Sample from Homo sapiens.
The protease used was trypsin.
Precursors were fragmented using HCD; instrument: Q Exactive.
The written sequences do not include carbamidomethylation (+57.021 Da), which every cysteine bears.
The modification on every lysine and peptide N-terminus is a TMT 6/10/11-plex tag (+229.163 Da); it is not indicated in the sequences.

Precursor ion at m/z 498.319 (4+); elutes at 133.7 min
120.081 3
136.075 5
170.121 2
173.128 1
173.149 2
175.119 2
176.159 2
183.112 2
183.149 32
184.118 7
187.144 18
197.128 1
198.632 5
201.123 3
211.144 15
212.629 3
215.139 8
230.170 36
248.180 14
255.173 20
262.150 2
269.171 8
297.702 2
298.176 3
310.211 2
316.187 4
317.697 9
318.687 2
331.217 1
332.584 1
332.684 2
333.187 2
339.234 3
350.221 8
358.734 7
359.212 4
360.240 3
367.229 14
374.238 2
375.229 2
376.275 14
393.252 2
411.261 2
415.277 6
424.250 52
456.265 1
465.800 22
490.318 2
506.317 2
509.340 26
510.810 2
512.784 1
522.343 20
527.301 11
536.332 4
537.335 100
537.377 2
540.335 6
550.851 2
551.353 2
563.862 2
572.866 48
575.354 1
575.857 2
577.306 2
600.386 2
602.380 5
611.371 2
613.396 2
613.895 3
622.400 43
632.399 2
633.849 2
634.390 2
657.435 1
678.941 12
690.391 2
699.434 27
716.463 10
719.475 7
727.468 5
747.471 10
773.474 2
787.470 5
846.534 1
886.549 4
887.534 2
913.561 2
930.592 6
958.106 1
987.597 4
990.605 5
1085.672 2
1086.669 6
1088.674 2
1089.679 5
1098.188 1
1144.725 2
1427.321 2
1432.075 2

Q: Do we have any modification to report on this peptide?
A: None to report.

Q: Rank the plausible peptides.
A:
  HGLPLVTLTLPSRK - 99%

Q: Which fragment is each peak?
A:
173.128: internal VT-CO
183.112: internal VT-H2O
183.149: internal LP-CO
184.118: b1++
187.144: internal TL-CO
197.128: internal TL-H2O
201.123: internal VT
211.144: internal LP
212.629: b2++
215.139: internal TL
230.170: intact tag
269.171: b3++
298.176: internal LPS
310.211: y3++
316.187: internal TLT
317.697: b4++
339.234: a1
350.221: y4-NH3++
358.734: y4++
367.229: b1
374.238: b5++
376.275: y1
411.261: internal PLVT
415.277: y5++
424.250: b2
465.800: y6++
509.340: a3
522.343: y7++
537.335: b3
563.862: y8-H2O++
572.866: y8++
602.380: y3-NH3
613.396: y9-H2O++
613.895: y9-H2O++ isotope
622.400: y9++
634.390: b4
678.941: y10++
699.434: y4-NH3
716.463: y4
719.475: a5
727.468: y11++
747.471: b5
846.534: b6
913.561: y6-NH3
930.592: y6
1144.725: y8

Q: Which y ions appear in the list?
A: y1, y3, y4, y5, y6, y7, y8, y9, y10 and y11.